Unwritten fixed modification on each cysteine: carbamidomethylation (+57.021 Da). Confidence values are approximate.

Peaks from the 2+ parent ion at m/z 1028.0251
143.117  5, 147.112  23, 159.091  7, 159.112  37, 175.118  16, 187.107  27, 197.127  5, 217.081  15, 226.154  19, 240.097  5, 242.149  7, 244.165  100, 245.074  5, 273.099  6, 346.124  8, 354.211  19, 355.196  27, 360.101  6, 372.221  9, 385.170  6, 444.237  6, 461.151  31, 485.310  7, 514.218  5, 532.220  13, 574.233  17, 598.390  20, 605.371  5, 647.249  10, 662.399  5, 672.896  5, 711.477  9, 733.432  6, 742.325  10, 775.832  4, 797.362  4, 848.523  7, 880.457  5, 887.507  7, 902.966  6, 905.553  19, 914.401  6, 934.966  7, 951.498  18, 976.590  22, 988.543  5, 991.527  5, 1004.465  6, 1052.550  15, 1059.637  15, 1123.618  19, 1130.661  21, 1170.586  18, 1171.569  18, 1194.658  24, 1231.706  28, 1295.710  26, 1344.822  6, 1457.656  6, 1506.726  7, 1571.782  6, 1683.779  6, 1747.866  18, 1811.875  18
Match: SVTDEDLTAM(ox)AGHILLQPK 99%
Formula: C88H147N23O31S
Calculated monoisotopic mass: 2054.0354 Da
Precursor mass error: +0.1 ppm
Share of listed intensity explained: 71%
Bonds covered: 15 of 18
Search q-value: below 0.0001
From protein: Photosystem II extrinsic protein V (psbV, A0T0C6)
Species: Phaeodactylum tricornutum
Observed mass: 2054.036 Da
Peak annotations:
143.117  5 (unassigned), 147.112  23 (y1), 159.091  7 (unassigned), 159.112  37 (a2), 175.118  16 (unassigned), 187.107  27 (b2), 197.127  5 (unassigned), 217.081  15 (int(TD)), 226.154  19 (y2-H2O), 240.097  5 (unassigned), 242.149  7 (int(LQ)), 244.165  100 (y2), 245.074  5 (int(DE)), 273.099  6 (unassigned), 346.124  8 (int(TDE)), 354.211  19 (y3-H2O), 355.196  27 (y3-NH3), 360.101  6 (int(DED)), 372.221  9 (y3), 385.170  6 (b4-H2O), 444.237  6 (unassigned), 461.151  31 (int(TDED)), 485.310  7 (y4), 514.218  5 (b5-H2O), 532.220  13 (b5), 574.233  17 (unassigned), 598.390  20 (y5), 605.371  5 (unassigned), 647.249  10 (b6), 662.399  5 (unassigned), 672.896  5 (unassigned), 711.477  9 (y6), 733.432  6 (unassigned), 742.325  10 (b7-H2O), 775.832  4 (unassigned), 797.362  4 (unassigned), 848.523  7 (y7), 880.457  5 (unassigned), 887.507  7 (unassigned), 902.966  6 (y17-CH4SO 2+), 905.553  19 (y8), 914.401  6 (b9-H2O), 934.966  7 (y17 2+), 951.498  18 (unassigned), 976.590  22 (y9), 988.543  5 (unassigned), 991.527  5 (unassigned), 1004.465  6 (unassigned), 1052.550  15 (unassigned), 1059.637  15 (unassigned), 1123.618  19 (y10), 1130.661  21 (y11-CH4SO), 1170.586  18 (unassigned), 1171.569  18 (unassigned), 1194.658  24 (y11), 1231.706  28 (y12-CH4SO), 1295.710  26 (y12), 1344.822  6 (unassigned), 1457.656  6 (b14), 1506.726  7 (unassigned), 1571.782  6 (unassigned), 1683.779  6 (unassigned), 1747.866  18 (unassigned), 1811.875  18 (b17)

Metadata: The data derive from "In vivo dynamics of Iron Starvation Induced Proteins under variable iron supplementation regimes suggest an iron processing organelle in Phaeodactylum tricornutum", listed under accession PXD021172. This sample is of Phaeodactylum tricornutum origin. Sample details: material: cells. Protein digestion was performed with trypsin. Spectrometer: Q Exactive Plus.